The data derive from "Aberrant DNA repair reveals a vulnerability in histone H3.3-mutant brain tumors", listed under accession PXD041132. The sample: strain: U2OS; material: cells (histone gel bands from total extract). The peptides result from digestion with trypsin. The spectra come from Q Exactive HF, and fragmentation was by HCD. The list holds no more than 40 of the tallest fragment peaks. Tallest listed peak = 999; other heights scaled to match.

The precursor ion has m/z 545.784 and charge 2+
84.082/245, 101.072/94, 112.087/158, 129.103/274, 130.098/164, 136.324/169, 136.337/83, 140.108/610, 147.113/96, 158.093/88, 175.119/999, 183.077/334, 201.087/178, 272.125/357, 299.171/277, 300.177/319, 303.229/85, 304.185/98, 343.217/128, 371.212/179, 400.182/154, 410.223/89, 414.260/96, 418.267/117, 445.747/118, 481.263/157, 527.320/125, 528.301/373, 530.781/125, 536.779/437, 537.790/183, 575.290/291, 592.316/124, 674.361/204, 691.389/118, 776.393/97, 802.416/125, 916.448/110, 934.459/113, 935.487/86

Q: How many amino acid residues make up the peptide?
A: 10 residues.

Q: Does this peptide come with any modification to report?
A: Yes. Present: acetylation on the N-terminus.

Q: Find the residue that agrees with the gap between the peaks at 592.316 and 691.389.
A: Taking the difference yields 99.073, in agreement with valine (V), residue mass 99.068.

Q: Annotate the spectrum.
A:
- 175.119: y1 +R
- 592.316: y5
- 691.389: y6 +V
- 410.223: y7^2+ +Q
- 445.747: y8^2+ +A
- 481.263: y9^2+ +A
- 201.087: b2 +(+42.01)-SA
- 272.125: b3 +A
- 400.182: b4 +Q
- 916.448: b9
- 158.093: y1-NH3
- 575.290: y5-NH3
- 674.361: y6-NH3
- 802.416: y7-NH3
- 183.077: b2-H2O
- 536.779: p-H2O^2+
- 299.171: int AQV
- 101.072: Q immonium
- 112.087: R-NH3 immonium

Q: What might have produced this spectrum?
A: (+42.01)-SAAQVSSSRR
ID confidence: 0.99